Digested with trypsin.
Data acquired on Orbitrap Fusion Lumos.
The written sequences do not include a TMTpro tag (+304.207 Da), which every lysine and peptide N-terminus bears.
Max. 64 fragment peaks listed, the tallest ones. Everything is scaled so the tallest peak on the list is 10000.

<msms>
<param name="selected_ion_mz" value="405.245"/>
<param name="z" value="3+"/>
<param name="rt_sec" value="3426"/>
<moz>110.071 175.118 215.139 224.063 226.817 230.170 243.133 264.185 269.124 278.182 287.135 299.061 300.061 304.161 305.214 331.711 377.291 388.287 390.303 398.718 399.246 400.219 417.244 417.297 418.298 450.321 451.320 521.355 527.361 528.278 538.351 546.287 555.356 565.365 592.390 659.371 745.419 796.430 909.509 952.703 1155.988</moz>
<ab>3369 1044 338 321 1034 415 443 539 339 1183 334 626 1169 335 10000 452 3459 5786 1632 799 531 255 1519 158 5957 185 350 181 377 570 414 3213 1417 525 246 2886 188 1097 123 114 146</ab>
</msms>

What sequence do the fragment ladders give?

In neutral form, the 3+ precursor at m/z 405.245 has a mass of 1212.713 Da.

Reading from the C-terminal end, the y series starts at water plus a proton (19.018):
y1 175.118: +156.100 = R
y2 304.161: +129.043 = E
y3 417.244: +113.083 = L/I
y4 546.287: +129.043 = E
y5 659.371: +113.084 = L/I
y6 796.430: +137.059 = H
What is left from the last y ion to MH+: 417.29 = L/I with the terminal +304.21

In the b series, reading runs from the N-terminus and begins at a proton (1.007):
b1 418.298: +417.291 = L/I with the terminal +304.21
b2 555.356: +137.058 = H

The peptide IHLELER is the match, with a theoretical mass of 1212.715 Da. Telling L from I takes more than these masses.

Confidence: 99%
Fragment annotation:
imm H 110.071
y1 175.118
internal-LE-CO 215.139
internal-LE 243.133
b2^2 278.182
y2-NH3 287.135
y2 304.161
tag ion 305.214
a1 390.303
y6^2 398.718
b4^2 399.246
y3-NH3 400.219
y3 417.244
b1 418.298
a2 527.361
y4-H2O 528.278
y4 546.287
b2 555.356
y5 659.371
y6 796.430